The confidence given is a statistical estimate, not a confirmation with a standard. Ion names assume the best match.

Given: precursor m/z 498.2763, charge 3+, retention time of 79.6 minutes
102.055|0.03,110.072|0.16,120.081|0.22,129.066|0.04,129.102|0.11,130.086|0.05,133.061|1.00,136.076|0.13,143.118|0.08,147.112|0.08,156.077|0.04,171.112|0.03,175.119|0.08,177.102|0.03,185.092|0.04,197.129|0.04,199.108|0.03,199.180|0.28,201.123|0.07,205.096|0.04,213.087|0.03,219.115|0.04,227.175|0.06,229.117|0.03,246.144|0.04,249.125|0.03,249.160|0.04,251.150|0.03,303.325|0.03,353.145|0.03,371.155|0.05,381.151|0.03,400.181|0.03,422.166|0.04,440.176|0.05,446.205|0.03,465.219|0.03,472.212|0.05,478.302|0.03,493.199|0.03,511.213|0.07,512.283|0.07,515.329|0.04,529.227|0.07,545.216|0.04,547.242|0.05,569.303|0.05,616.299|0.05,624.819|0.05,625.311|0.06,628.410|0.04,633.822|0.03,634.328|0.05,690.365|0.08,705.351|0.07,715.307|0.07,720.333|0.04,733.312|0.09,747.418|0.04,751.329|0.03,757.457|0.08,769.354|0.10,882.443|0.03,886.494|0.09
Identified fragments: {"immonium E": 102.055, "immonium H": 110.072, "y(1)": 175.119, "a(2)": 199.180, "b(2)": 227.175, "ENH internal": 381.151, "y(8)++": 512.283, "y(4)": 515.329, "y(9)++": 569.303, "y(10)-H2O++": 624.819, "y(10)-NH3++": 625.311, "y(5)": 628.410, "y(10)++": 633.822, "y(11)++": 690.365, "y(6)": 757.457, "y(7)": 886.494}
Potential peptides: {"LLENHEELNLLR": "99%"}
Precursor error: +1.7 ppm | Bonds covered: 9 of 11 | Measured neutral mass: 1491.807 Da | Order not fixed by the main ion series: N9-L11

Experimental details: Digestion protease: trypsin. The fragments were produced by HCD.